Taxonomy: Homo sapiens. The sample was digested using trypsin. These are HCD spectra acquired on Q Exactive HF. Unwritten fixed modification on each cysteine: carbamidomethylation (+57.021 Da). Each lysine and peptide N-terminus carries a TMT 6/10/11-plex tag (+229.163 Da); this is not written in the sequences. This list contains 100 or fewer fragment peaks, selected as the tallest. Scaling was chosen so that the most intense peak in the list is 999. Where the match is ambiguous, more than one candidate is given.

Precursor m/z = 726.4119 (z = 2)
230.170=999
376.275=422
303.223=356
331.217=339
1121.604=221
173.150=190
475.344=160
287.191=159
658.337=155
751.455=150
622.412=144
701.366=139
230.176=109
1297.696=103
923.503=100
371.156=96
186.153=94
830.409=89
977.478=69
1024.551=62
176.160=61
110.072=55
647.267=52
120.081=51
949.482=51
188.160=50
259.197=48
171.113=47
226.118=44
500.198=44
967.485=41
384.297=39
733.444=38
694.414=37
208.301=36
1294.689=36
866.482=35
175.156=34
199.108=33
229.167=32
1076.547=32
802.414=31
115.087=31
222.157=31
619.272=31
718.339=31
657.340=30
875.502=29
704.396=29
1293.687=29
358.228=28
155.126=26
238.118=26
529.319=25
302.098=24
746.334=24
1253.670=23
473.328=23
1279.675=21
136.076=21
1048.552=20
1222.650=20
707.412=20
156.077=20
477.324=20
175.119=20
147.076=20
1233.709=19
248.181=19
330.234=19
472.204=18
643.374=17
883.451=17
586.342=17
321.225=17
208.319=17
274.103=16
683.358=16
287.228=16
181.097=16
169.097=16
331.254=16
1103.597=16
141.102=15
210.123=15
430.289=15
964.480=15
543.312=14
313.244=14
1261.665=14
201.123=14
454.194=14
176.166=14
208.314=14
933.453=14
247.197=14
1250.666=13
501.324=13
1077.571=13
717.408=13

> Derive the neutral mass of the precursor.
By the relation M = (m/z − 1.00728) × 2, M is 1450.809 Da.

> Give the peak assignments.
immonium F = 120.08; internal PT-CO = 171.11; internal PT-H2O = 181.10; internal PT = 199.11; intact tag = 230.17; internal TGD = 274.10; internal GDE = 302.10; a1 = 303.22; b1 = 331.22; internal PTGD = 371.16; y1 = 376.28; y2 = 475.34; internal PTGDE = 500.20; a3 = 501.32; b3 = 529.32; b4 = 586.34; y3 = 622.41; internal PTGDEF = 647.27; b5-H2O = 683.36; b5 = 701.37; precursor-H2O(2+) = 717.41; y4-H2O = 733.44; y4 = 751.46; a6 = 802.41; b6 = 830.41; y5 = 866.48; y6 = 923.50; a7 = 949.48; b7 = 977.48; y7 = 1024.55; a8 = 1048.55; b8 = 1076.55; y8-H2O = 1103.60; y8 = 1121.60

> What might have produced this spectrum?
{"TPTGDEFVK": "almost certain"}

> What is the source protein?
DNA polymerase delta catalytic subunit (POLD1, P28340), residues 640 to 648.

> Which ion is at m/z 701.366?
m/z 701.366 is identified as b5, representing the first 5 residues (TPTGD), charge 1+.

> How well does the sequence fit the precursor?
From the calculated m/z, 726.4109, an error of +1.3 ppm follows.

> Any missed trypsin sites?
There are none.